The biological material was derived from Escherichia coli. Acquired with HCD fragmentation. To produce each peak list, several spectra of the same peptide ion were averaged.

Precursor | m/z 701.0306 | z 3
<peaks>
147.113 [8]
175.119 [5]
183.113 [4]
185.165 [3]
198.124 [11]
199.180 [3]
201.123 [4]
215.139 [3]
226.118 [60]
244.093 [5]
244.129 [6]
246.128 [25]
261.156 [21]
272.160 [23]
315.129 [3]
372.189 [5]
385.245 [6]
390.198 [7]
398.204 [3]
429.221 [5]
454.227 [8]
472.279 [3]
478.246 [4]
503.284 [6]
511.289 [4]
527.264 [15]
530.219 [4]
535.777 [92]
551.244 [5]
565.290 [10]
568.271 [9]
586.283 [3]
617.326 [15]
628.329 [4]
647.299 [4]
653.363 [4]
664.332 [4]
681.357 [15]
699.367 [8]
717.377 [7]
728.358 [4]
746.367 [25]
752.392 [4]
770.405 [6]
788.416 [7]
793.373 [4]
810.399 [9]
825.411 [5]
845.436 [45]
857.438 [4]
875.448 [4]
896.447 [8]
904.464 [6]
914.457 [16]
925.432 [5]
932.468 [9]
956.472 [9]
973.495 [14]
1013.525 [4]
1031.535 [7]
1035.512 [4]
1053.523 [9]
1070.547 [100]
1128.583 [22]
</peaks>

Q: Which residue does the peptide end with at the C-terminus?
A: K = lysine.

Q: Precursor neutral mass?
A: 2100.070 Da, i.e. (m/z − 1.00728) × 3.

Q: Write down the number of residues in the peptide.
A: The peptide is 21 residues long.

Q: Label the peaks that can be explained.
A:
147.113,y1
183.113,internal LS-18
198.124,internal PQ-28
201.123,internal LS
226.118,internal PQ
244.093,internal EN
244.129,y2-17
261.156,y2
272.160,b3
372.189,y3-18
385.245,b4
390.198,y3
454.227,internal PQVE
472.279,b5
478.246,y8-18(2+)
503.284,y4
527.264,y9-17(2+)
535.777,y9(2+)
568.271,internal PQVEN
617.326,y5
628.329,b7-18
681.357,internal PQVENL
699.367,b8-18
717.377,b8
746.367,y6
770.405,b9-18
788.416,b9
845.436,y7
857.438,b10-18
875.448,b10
904.464,a11
914.457,b11-18
932.468,b11
956.472,y8-17
973.495,y8
1013.525,b12-18
1031.535,b12
1053.523,y9-17
1070.547,y9
1128.583,b13

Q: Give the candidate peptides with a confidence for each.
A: {"TGLLSSSAASGVPQVENLENK": "99%"}

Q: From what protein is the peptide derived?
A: Argininosuccinate synthase (argG, P0A6E4), residues 425 to 445.

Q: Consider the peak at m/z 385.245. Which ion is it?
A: The signal at m/z 385.245 is annotated b4: the first 4 residues (TGLL), charge 1+.

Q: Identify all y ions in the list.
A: y1, y2, y3, y4, y5, y6, y7, y8 and y9.